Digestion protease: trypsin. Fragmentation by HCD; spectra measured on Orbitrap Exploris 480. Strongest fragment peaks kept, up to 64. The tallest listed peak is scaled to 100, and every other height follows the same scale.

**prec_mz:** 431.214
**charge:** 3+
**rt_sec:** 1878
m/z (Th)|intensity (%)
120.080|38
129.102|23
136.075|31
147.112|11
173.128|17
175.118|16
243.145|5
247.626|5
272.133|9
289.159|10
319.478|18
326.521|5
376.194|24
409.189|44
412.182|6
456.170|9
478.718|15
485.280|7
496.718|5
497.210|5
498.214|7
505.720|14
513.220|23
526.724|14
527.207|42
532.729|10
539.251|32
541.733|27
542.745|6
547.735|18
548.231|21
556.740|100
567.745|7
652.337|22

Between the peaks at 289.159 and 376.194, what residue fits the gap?
The match is serine (S): gap 87.035, residue mass 87.032.

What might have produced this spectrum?
#1 DPENAILYSNR	0.99

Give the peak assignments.
175.118 -> y1+, 289.159 -> y2+, 376.194 -> y3+, 539.251 -> y4+, 652.337 -> y5+, 456.170 -> b4+, 527.207 -> b5+, 272.133 -> y2-NH3+, 412.182 -> int. PENA, 136.075 -> imm(Y)

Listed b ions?
b4 and b5.